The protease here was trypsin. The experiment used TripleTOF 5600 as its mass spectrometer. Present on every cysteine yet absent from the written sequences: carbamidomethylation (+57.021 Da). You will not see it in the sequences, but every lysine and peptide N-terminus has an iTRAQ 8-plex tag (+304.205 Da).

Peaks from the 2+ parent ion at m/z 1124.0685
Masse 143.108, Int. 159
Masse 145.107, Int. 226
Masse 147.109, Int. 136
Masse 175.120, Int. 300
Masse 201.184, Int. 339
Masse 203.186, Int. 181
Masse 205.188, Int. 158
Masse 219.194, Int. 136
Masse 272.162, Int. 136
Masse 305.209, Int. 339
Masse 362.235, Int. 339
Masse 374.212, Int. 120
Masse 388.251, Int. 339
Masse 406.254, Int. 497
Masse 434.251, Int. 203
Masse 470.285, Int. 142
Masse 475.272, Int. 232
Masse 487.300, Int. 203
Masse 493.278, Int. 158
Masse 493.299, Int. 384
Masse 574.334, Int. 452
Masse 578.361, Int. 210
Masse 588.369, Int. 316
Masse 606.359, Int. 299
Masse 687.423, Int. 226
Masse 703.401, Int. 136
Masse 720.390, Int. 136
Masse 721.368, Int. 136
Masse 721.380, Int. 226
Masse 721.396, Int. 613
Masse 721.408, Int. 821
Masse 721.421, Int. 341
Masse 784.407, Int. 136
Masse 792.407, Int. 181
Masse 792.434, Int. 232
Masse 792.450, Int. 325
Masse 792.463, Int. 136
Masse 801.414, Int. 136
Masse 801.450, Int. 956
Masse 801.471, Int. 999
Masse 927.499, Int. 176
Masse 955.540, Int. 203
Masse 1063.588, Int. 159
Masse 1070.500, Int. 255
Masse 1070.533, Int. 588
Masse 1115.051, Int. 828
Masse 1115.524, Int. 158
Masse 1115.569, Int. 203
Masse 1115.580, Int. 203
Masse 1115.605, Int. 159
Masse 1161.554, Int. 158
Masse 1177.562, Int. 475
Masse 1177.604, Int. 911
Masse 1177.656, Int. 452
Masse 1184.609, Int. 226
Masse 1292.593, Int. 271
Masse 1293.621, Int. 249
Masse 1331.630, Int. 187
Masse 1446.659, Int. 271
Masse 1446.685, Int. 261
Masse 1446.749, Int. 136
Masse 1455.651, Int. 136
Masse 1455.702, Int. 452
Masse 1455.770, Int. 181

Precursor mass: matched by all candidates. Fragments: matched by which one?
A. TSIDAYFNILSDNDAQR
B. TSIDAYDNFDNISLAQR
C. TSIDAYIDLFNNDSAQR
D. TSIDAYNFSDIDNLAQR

Result: B, TSIDAYDNFDNISLAQR.

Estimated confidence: very high, 99%
Peak labels:
* 175.12 = y1
* 272.16 = int(SLA)
* 374.21 = y3
* 406.25 = b1
* 487.30 = y4
* 493.30 = b2
* 574.33 = y5
* 588.37 = b3-H2O
* 687.42 = y6
* 703.40 = b4-H2O
* 721.41 = b4
* 792.43 = b5
* 801.45 = y7
* 1070.53 = b7
* 1115.05 = precursor-H2O^2
* 1115.57 = precursor-NH3^2
* 1177.60 = y10
* 1331.63 = b9
* 1446.66 = b10
* 1455.70 = y12